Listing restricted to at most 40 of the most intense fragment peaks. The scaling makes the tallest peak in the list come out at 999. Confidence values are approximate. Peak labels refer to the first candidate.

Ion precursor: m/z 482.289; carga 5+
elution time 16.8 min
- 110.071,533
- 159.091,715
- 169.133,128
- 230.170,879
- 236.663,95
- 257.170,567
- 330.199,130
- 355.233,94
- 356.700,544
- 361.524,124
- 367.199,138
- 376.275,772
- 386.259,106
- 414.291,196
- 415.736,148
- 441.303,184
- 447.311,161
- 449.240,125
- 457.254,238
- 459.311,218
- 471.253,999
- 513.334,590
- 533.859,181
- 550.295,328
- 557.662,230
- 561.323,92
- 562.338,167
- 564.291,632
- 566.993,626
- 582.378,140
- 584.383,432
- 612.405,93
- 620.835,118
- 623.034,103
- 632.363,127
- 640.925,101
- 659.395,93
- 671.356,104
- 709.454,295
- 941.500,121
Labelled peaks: 376.275 y1+, 513.334 y2+, 257.170 y2++, 612.405 y3+, 709.454 y4+, 355.233 y4++, 533.859 y5++, 584.383 y6++, 640.925 y7++, 356.700 b4++, 941.500 b6+, 471.253 b6++, 564.291 b7++, 620.835 b8++, 671.356 b9++, 566.993 b10+++, 632.363 b12+++, 441.303 int(TK(tmt)-H2O), 459.311 int(TK(tmt)), 110.071 H immonium, 159.091 W immonium, 230.170 tag ion
Rank 1: (tmt)-RNPDTQWITK(tmt)PVHK(tmt)
Est. probability: 0.99
PTMs: a TMT 6/10/11-plex tag on the N-terminus, a TMT 6/10/11-plex tag on K10 and a TMT 6/10/11-plex tag on K14
Molecular formula: C101[13C]12H182N27[15N]3O27
Calculated monoisotopic mass: 2406.4104 Da
Share of listed intensity explained: 77%
Backbone bonds with an ion: 9 of 13
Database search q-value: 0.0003
Organism: Gallus gallus
Neutral mass: 2406.409 Da
Order not shown by the fragments: R1-D4, T5-Q6

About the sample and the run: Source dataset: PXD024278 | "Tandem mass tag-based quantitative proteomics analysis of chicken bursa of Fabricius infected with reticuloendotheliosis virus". Origin (species): Gallus gallus. The protein sample was treated with trypsin for digestion. Data were collected with HCD fragmentation on Q Exactive Plus.